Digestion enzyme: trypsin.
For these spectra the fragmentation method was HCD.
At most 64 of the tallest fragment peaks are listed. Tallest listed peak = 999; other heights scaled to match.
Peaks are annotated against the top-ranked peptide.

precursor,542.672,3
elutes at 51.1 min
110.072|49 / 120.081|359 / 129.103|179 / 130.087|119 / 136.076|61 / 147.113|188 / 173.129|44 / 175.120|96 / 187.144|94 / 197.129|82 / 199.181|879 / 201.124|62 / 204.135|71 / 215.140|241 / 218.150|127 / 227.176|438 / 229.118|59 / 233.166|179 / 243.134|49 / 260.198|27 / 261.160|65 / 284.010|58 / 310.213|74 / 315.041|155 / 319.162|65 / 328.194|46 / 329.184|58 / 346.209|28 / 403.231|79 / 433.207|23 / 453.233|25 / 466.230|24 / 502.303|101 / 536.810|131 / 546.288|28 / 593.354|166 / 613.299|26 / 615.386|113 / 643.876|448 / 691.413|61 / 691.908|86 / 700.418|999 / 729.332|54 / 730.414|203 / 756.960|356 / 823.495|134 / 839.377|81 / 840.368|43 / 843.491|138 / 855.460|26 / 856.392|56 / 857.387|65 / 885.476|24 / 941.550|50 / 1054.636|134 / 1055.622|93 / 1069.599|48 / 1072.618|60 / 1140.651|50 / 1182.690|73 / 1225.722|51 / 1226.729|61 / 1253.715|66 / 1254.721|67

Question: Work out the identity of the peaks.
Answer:
- 129.103: y1-H2O
- 130.087: y1-NH3
- 147.113: y1
- 187.144: LT-CO internal
- 197.129: LT-H2O internal
- 199.181: a2
- 201.124: y2-NH3
- 215.140: LT internal
- 218.150: y2
- 227.176: b2
- 329.184: y3-NH3
- 346.209: y3
- 536.810: y10^2
- 546.288: y5
- 593.354: y11^2
- 643.876: y12^2
- 691.413: y13-H2O^2
- 691.908: y13-NH3^2
- 700.418: y13^2
- 756.960: y14^2
- 885.476: y8-NH3
- 1072.618: y10

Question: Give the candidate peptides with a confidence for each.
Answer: ILLTLGIRLSAEQAK
Confidence in the match: 99%

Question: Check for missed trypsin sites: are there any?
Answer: The missed-cleavage count is 1, with no cut after R8.

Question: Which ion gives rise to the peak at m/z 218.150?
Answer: You are looking at y2 at m/z 218.150, which corresponds to the last 2 residues (AK), charge 1+.

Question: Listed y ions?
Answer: y1, y2, y3, y5, y10, y11, y12, y13 and y14.